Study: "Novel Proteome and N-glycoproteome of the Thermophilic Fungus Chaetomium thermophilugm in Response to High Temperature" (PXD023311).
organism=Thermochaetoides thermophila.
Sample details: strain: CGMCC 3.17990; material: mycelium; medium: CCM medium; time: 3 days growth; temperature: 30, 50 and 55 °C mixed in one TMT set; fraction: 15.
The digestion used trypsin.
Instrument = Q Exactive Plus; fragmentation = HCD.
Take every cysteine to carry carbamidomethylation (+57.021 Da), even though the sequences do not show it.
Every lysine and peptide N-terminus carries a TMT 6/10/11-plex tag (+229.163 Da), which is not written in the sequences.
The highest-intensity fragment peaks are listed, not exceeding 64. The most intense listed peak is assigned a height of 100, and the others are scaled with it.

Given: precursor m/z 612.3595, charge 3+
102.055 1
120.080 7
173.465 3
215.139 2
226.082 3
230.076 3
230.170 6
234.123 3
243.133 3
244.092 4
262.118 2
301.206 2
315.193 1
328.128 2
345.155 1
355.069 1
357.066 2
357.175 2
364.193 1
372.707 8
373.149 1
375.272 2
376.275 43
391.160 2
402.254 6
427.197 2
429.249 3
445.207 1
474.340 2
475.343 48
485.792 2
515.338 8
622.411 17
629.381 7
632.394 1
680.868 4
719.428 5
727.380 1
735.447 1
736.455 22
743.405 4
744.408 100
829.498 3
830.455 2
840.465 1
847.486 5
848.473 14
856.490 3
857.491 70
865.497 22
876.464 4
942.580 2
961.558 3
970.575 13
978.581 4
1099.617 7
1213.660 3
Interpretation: ATLNDLIENFVK (0.99)
Modifications: only the fixed ones
Elemental formula: C78[13C]8H141N17[15N]2O24
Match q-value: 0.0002
From protein: Ubiquitin-activating enzyme-like protein (CTHT_0001750, G0RZ54)
Order not fixed by the main ion series: none
Peak labels:
m/z 102.055: imm(E)
m/z 120.080: imm(F)
m/z 215.139: internal TL
m/z 226.082: internal EN-18
m/z 230.076: internal ND
m/z 230.170: tag ion
m/z 234.123: internal NF-28
m/z 243.133: internal IE
m/z 244.092: internal EN
m/z 262.118: internal NF
m/z 301.206: b1
m/z 357.175: internal IEN
m/z 373.149: internal ENF-18
m/z 376.275: y1
m/z 391.160: internal ENF
m/z 402.254: b2
m/z 475.343: y2
m/z 515.338: b3
m/z 622.411: y3
m/z 629.381: b4
m/z 719.428: y4-17
m/z 727.380: b5-17
m/z 736.455: y4
m/z 744.408: b5
m/z 829.498: a6
m/z 840.465: b6-17
m/z 847.486: y5-18
m/z 848.473: y5-17
m/z 857.491: b6
m/z 865.497: y5
m/z 942.580: a7
m/z 961.558: y6-17
m/z 970.575: b7
m/z 978.581: y6
m/z 1099.617: b8
m/z 1213.660: b9